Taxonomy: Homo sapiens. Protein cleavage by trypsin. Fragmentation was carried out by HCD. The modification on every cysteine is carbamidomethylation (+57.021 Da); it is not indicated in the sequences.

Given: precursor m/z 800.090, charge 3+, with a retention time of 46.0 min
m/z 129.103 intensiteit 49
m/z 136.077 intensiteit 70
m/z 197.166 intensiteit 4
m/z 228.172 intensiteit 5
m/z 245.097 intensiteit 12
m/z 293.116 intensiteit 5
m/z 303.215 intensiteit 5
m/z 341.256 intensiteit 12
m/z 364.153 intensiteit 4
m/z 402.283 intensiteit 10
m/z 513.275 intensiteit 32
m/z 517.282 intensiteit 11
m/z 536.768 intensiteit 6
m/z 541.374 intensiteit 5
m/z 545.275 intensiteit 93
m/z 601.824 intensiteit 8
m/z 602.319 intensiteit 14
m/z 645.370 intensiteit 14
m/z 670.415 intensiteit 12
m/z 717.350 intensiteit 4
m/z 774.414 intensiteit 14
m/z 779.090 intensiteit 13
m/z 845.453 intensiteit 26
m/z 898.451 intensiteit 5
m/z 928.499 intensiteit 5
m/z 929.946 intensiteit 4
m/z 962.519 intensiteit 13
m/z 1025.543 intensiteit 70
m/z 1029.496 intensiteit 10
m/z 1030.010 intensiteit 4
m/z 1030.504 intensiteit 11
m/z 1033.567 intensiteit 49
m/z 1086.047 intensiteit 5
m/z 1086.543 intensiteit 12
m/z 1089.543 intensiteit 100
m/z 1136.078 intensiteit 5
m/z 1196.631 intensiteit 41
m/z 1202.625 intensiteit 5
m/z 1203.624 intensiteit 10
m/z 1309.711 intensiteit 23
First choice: KVISLEYEAYLPM[+15.9949]AENEVRK
Probability correct: 99%
Modified residues: oxidation on M13; Matched intensity: 90%; Backbone bonds with an ion: 13 of 19; Source protein: Molybdopterin synthase catalytic subunit (MOCS2, O96007); Neutral mass: 2397.248 Da; Residues the ladder does not order: K1-V2, S4-L5, Y7-E8, P12-M13, N16-E17, R19-K20
Matched peaks: y1-H2O+ (129.103); imm. Y (136.077); b2+ (228.172); int PM[+15.9949] (245.097); int EY (293.116); y2+ (303.215); b3+ (341.256); int YEA (364.153); y3+ (402.283); y9-CH4SO++ (513.275); b9++ (517.282); y9-NH3++ (536.768); b5+ (541.374); y9++ (545.275); y10++ (601.824); y5+ (645.370); b6+ (670.415); y6+ (774.414); y7+ (845.453); b8+ (962.519); y9-CH4SO+ (1025.543); y17++ (1029.496); b9+ (1033.567); y18++ (1086.047); y18++ iso1 (1086.543); y9+ (1089.543); b10+ (1196.631); y10+ (1202.625); b11+ (1309.711)